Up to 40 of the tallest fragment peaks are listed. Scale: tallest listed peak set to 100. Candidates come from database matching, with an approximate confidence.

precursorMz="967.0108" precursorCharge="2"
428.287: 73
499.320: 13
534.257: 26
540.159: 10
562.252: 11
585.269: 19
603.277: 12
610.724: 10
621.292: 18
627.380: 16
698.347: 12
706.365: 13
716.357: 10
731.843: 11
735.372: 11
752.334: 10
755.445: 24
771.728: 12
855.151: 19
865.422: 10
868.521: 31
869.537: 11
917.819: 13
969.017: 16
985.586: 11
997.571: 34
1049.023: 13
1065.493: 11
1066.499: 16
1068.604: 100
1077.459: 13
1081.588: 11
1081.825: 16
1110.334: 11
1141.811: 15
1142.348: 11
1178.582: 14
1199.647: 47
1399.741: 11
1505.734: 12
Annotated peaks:
1068.604 → y10+
428.287 → y4+
1199.647 → y11+
997.571 → y9+
868.521 → y8+
534.257 → b5+
755.445 → y7+
621.292 → b6+
627.380 → y6+
1178.582 → b11+
499.320 → y5+
603.277 → b6-H2O+
1505.734 → b14+
1065.493 → b10+
1399.741 → y13+
716.357 → b7-H2O+
865.422 → b8+
Peptide: FDVTASLMAEIQQAPALK
Confidence in the match: 99%
Mods: none
Formula: C86H141N21O27S
Monoisotopic mass: 1932.0026 Da
Mass error: +2.3 ppm
Organism: Candidatus Lokiarchaeum
Neutral mass: 1932.007 Da
Stretches of unproven order: F1-A5, P15-K18

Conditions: Sample species: Candidatus Lokiarchaeum ossiferum. The study asks which proteins interact with the archaeal actin homologue (Lokiactin) in the Asgard archaeon Candidatus Lokiarchaeum ossiferum, as part of work on actin-dependent protrusion dynamics and crawling motility. Formaldehyde-crosslinked enrichment cultures were lysed, and Lokiactin complexes were immunoprecipitated with an anti-Lokiactin antibody, with IgG beads as the negative control, in replicate pull-downs. Experimental condition: material: formaldehyde-crosslinked cell lysate; treatment: anti-Lokiactin antibody pull-down; extract: immunoprecipitation, on-bead digest. Enzyme: trypsin. The data come from timsTOF HT.